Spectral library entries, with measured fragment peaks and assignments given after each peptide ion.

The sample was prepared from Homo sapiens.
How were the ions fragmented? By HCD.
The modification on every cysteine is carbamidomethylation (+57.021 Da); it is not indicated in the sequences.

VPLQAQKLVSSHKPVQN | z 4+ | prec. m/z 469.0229
110.07(22) "immonium H" | 111.04(18)
120.08(21) | 129.05(29)
129.10(66) | 130.09(11)
133.06(77) "y1+" | 136.08(17)
147.11(39) | 169.13(34) "a2+"
175.12(19) | 183.15(79)
197.13(26) "b2+" | 203.12(11)
211.14(42) | 239.09(20)
242.15(17) | 243.11(10) "y2-H2O+"
244.09(17) "y2-NH3+" | 253.14(34)
325.19(18) "int PVQ" | 339.20(30) "int PLQ"
366.94(25) | 410.24(10) "int PLQA"
424.92(26) | 435.74(25)
440.00(52) | 440.26(40)
440.75(27) | 444.25(89) "y16++++"
444.50(78) "y16++++ 13C" | 454.98(17)
457.24(29) "y4+" | 476.94(10)
479.98(10) | 487.29(24)
516.29(19) | 538.30(21) "int PLQAQ"
542.31(26) | 542.98(19)
548.32(23) | 553.98(10)
554.32(18) | 559.65(26) "y15+++"
585.34(24) "y5+" | 586.33(52)
592.00(68) "y16+++" | 592.34(100) "y16+++ 13C"
594.31(19) | 618.86(10) "y11++"
625.29(10) | 652.38(23)
666.39(22) | 673.37(18)
694.36(25) | 718.41(21) "y13++"
718.91(25) "y13++ 13C" | 764.42(17)
773.92(30) "y14-NH3++" | 774.42(39) "y14-NH3++ 13C"
782.44(25) "y14++" | 782.93(31) "y14++ 13C"
821.47(17) | 896.46(26) "y8+"
Confidence: almost certain

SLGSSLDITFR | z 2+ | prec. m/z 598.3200
110.07(1) | 114.07(1)
116.07(2) | 120.08(16) "immonium F"
128.11(3) | 129.10(4)
133.09(1) | 136.08(13)
145.06(1) "int GS" | 147.11(3)
155.12(1) | 156.08(1)
159.09(1) | 169.13(1)
171.11(2) "int LG" | 173.13(100) "a2+"
175.12(10) "y1+" | 183.11(1) "b2-H2O+"
185.09(1) | 199.11(1)
201.12(25) "b2+" | 213.09(4)
214.08(3) | 215.14(2) "int IT"
219.15(5) | 223.11(5)
227.10(3) | 240.13(1) "b3-H2O+"
243.13(2) | 247.14(1)
251.10(2) | 258.14(6) "b3+"
274.14(7) | 275.11(1)
291.17(1) | 300.15(1)
321.13(9) | 322.19(4) "y2+"
326.17(4) | 327.16(3) "b4-H2O+"
345.18(1) "b4+" | 369.22(1)
417.23(1) "y7-H2O++" | 417.73(1) "y7-H2O++ 13C"
423.23(7) "y3+" | 447.25(3)
462.20(4) | 475.22(1)
534.29(2) | 536.32(16) "y4+"
581.34(1) | 648.32(1)
651.34(15) "y5+" | 689.36(3)
747.38(1) | 764.43(9) "y6+"
777.39(1) | 851.46(12) "y7+"
938.49(8) "y8+" | 949.48(3)
959.49(1) | 977.50(7) "y9-H2O+"
995.51(51) "y9+" | 997.51(2)
Confidence: almost certain